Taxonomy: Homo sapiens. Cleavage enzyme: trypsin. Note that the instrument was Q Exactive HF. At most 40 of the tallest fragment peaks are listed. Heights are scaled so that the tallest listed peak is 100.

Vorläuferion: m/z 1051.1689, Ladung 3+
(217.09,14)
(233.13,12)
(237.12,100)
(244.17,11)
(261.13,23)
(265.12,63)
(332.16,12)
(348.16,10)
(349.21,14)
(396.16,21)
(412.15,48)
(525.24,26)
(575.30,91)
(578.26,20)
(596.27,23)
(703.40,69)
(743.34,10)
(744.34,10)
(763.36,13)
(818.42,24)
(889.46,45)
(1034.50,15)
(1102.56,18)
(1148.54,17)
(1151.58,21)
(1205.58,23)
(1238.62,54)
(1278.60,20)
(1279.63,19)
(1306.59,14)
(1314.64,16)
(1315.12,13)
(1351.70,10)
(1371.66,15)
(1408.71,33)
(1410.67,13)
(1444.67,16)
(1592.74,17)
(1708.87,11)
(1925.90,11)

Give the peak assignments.
233.13 [int(M[+15.9949]L-CO)], 237.12 [a2], 261.13 [int(M[+15.9949]L)], 265.12 [b2], 332.16 [int(M[+15.9949]LA)], 349.21 [y3], 412.15 [b3], 525.24 [b4], 575.30 [y5], 578.26 [b5-H2O], 596.27 [b5], 703.40 [y6], 743.34 [b6], 818.42 [y7], 889.46 [y8], 1034.50 [y9-H2O], 1151.58 [y10], 1238.62 [y11], 1278.60 [y22++], 1351.70 [y12], 1408.71 [y13], 1708.87 [y15]

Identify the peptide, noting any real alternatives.
TYM[+15.9949]LAFDVNDEKNWGLSVYADKPETTK 99%